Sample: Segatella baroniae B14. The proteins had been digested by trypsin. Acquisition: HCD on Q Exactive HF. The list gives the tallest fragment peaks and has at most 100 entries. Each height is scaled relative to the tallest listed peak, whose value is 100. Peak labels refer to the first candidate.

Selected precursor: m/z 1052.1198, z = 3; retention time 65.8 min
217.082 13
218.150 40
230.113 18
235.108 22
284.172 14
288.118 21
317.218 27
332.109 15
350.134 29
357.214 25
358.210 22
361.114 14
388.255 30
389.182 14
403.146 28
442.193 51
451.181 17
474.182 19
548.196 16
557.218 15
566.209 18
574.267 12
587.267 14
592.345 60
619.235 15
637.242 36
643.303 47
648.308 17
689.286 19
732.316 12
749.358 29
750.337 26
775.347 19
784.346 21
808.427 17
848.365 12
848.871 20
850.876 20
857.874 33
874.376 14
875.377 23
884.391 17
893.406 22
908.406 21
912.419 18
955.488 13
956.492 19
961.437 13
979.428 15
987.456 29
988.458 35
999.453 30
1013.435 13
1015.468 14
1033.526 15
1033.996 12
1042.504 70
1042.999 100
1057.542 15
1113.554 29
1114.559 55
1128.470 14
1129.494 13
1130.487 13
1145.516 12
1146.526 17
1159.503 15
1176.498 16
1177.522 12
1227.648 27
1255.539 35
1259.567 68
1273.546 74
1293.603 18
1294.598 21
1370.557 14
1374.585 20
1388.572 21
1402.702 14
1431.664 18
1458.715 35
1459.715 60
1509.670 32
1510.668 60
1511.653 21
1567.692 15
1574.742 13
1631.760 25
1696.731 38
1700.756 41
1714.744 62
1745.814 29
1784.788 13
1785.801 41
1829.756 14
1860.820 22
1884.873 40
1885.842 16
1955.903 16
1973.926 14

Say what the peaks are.
y2 +HK = 284.172, y5 +SNY = 648.308, y6 +T = 749.358, y7 +Y = 912.419, y8 +S = 999.453, y10 +PY = 1259.567, y11 +D = 1374.585, y14 +PTQ = 1700.756, y14²⁺ = 850.876, y20²⁺ = 1159.503, b2 +YA = 235.108, b3 +D = 350.134, b4 +T = 451.181, b5 +D = 566.209, b6 +A = 637.242, b7 +I = 750.337, b9 +SA = 908.406, b10 +A = 979.428, b5-H2O = 548.196, b6-H2O = 619.235, b7-H2O = 732.316, b10-H2O = 961.437, int(SAA) = 230.113, int(ADT) = 288.118, int(DTD) = 332.109, int(ADTD) = 403.146, int(DPTQ) = 442.193

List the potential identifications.
YADTDAISAAVNM[Oxidation]DPTQDPYSYTSNYHK
Probability correct: 0.99

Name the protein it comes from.
Outer membrane protein (PBR_0332, D8DXY3), residues 373 to 400.